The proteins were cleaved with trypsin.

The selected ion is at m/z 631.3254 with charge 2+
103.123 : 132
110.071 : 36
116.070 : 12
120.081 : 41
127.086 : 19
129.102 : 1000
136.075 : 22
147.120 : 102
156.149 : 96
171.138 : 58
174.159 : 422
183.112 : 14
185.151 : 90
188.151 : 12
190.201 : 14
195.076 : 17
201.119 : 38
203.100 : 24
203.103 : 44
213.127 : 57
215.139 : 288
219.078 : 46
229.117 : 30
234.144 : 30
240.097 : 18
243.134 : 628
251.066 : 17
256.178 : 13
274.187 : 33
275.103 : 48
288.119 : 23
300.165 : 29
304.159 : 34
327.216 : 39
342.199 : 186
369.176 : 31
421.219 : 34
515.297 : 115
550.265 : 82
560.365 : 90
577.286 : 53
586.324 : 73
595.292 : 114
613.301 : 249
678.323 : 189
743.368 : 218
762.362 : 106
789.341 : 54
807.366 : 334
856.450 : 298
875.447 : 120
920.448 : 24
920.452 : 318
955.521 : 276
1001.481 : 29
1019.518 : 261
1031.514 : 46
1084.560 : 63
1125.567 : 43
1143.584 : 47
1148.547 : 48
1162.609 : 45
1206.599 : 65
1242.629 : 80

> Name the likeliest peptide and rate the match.
IEVLEQEM(+15.99)VR
ID confidence: confident, 99%

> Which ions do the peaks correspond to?
a2: 215.14
b2: 243.13
y2-H2O: 256.18
y2: 274.19
b3: 342.20
y3: 421.22
y4: 550.27
y5: 678.32
y6-CH4SO: 743.37
y6: 807.37
y7-CH4SO: 856.45
y7: 920.45
y8-CH4SO: 955.52
y8: 1019.52
y9-CH4SO: 1084.56